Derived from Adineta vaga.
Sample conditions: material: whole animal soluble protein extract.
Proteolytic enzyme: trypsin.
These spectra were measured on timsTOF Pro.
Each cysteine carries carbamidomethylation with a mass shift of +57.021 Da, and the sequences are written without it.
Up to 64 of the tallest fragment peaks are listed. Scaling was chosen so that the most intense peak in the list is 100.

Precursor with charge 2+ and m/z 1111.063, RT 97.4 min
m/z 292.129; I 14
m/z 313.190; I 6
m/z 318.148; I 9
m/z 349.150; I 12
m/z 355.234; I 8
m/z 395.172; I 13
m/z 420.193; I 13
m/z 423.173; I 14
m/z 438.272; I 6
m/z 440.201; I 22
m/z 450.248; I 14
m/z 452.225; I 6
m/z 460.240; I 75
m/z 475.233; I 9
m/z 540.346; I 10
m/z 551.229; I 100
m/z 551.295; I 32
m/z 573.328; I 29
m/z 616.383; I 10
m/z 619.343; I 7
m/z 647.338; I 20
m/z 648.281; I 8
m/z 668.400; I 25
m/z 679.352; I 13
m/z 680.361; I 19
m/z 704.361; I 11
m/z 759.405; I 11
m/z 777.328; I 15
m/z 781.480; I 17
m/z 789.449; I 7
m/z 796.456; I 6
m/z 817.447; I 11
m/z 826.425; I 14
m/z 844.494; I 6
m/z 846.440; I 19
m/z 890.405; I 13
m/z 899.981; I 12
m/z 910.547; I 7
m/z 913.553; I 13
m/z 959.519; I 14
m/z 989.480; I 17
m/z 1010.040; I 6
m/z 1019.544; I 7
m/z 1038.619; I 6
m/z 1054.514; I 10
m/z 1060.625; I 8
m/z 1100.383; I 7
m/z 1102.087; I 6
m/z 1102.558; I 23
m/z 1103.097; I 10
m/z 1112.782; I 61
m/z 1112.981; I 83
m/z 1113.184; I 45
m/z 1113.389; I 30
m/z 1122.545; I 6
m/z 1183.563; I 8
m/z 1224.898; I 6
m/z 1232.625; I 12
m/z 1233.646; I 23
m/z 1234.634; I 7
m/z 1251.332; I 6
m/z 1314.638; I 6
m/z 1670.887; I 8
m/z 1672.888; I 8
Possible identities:
1) MAGYQPELVCLLSWLPTDK (very high)
PTMs: only the fixed ones; Calculated mass: 2220.0959 Da; Cleavages seen: 11 of 18; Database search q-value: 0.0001
Peak assignments:
ion	m/z
b_5	551.23
y_4	460.24
y_5	573.33
precursor-17^2	1102.56
y_7	846.44
b_9	989.48
b_7	777.33
b_4	423.17
y_8	959.52
internal-AGY	292.13
a_4	395.17
b_8	890.41
y_10	1232.63
y_15^2	899.98
internal-GYQ	349.15
y_6	759.41
y_14	1670.89
b_6	648.28
Further peaks fit a co-eluting peptide: ALLELQLQQEDLFQTFQR/2 at m/z 1110.59, with y_3 450.25, y_4 551.30, b_6 668.40, y_5 679.35, b_7 781.48, y_6 826.43